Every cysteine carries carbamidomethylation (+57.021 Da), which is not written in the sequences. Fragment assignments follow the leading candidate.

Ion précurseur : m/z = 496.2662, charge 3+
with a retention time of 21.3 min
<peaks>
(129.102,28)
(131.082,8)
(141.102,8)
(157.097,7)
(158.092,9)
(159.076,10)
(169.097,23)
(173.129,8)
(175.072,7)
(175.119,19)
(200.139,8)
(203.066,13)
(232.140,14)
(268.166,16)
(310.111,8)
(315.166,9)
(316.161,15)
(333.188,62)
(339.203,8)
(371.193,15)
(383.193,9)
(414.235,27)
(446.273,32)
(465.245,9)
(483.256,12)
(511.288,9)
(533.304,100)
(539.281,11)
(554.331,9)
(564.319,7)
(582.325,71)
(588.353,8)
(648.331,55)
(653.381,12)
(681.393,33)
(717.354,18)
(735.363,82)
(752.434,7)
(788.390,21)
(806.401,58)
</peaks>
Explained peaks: y1 +R = 175.119, y2 +G = 232.140, y3 +T = 333.188, y4 +I = 446.273, y5 +S = 533.304, y6 +D = 648.331, y7 +S = 735.363, y8 +A = 806.401, b2 +AK = 200.139, b3 +D = 315.166, b4 +V = 414.235, b5 +P = 511.288, b6 +A = 582.325, b7 +V = 681.393, b8 +A = 752.434, y1-17 = 158.092, y3-17 = 316.161, y7-18 = 717.354, y8-18 = 788.390, b6-18 = 564.319, a6 = 554.331, internal AS-28 = 131.082, internal PA-28 = 141.102, internal AS = 159.076, internal PA = 169.097, internal SD-28 = 175.072, internal SD = 203.066, internal VPA = 268.166, internal PAVA = 339.203, internal DVPA = 383.193
Call: AKDVPAVASDSITGR - confident
Mods: none | Explained intensity: 86% | Backbone bonds with an ion: 13 of 14 | Measured neutral mass: 1485.777 Da | Residues the ladder does not order: A1-K2

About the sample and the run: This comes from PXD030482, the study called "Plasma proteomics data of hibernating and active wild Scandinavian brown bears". The material is from Ursus arctos arctos. Recorded for this sample: material: blood plasma (EDTA); extract: 50K MWCO filter permeate. Digestion protease: trypsin. Precursors were fragmented using HCD; instrument: Q Exactive HF.